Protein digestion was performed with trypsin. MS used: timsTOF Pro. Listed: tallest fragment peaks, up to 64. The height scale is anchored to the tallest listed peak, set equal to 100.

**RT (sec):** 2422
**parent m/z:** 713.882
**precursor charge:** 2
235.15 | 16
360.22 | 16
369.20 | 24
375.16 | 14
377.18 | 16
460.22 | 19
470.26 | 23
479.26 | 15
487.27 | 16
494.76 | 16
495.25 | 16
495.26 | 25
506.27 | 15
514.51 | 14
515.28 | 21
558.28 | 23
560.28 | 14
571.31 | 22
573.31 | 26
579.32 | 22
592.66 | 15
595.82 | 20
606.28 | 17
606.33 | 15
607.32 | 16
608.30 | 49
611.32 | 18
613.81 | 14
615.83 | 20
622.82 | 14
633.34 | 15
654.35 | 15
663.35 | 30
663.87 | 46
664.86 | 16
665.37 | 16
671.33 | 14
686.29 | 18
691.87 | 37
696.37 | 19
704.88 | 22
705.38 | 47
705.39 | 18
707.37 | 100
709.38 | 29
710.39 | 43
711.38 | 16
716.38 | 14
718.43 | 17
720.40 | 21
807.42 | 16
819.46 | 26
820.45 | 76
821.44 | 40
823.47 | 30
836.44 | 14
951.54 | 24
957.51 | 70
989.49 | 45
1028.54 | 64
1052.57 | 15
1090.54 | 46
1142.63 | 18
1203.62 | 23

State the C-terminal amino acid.
Lysine (K)

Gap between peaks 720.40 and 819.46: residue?
Between the peaks lies a gap of 99.06, matching valine (V), for which the residue mass is 99.07.

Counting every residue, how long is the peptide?
Number of residues: 13.

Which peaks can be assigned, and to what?
y5	608.30
y6 +V	707.37
y7 +L	820.45
y8 +H	957.51
y8++	479.26
y9 +A	1028.54
y10++ +L	571.31
y12++ +PS	663.35
b5	470.26
b6 +H	607.32
b7 +L	720.40
b8 +V	819.46
y9-NH3++	506.27
y11-NH3++	606.33
y12-H2O++	654.35
a6	579.32
parent-H2O++	704.88
parent-NH3++	705.38

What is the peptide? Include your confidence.
TPSLAHLVTC[Carbamidomethyl]LSK (prob. 99%)

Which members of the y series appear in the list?
y5, y6, y7, y8, y9, y10 and y12.

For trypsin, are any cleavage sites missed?
Count: 0.